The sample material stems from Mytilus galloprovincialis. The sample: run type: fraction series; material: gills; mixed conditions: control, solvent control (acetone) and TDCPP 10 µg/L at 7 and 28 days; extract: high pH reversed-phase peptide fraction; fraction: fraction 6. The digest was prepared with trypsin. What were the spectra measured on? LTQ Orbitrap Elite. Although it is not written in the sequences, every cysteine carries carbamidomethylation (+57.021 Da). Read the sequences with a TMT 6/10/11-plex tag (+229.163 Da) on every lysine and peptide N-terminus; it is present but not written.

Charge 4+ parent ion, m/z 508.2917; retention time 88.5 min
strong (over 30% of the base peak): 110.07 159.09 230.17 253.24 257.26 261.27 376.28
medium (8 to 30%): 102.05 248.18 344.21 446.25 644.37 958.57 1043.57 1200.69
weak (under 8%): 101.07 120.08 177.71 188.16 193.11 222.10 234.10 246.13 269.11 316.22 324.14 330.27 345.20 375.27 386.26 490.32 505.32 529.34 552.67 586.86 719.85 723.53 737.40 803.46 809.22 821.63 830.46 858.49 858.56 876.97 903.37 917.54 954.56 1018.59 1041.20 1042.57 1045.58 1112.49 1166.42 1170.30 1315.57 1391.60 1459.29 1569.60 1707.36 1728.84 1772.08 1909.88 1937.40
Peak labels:
Imm-H	110.07
y(1)	376.28
whole tag	230.17
Imm-W	159.09
y(3)	644.37
b(6)	1200.69
b(1)	344.21
Imm-E	102.05
b(4)	958.57
y(4)	830.46
a(1)	316.22
Imm-Q	101.07
Rank 1: NKQEIEWHMK
P(correct): 0.95
Modifications: only the fixed ones
Monoisotopic mass: 2029.1388 Da
Precursor mass error: -0.5 ppm
Cleavages seen: 5 of 9
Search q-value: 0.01
Source protein: Uncharacterized protein (MGAL_10B080878, A0A8B6C591)
Location: 478-487
Taxon: Mytilus galloprovincialis
Precursor neutral mass: 2029.138 Da
Order not fixed by the main ion series: K2-E4, I5-E6, H8-M9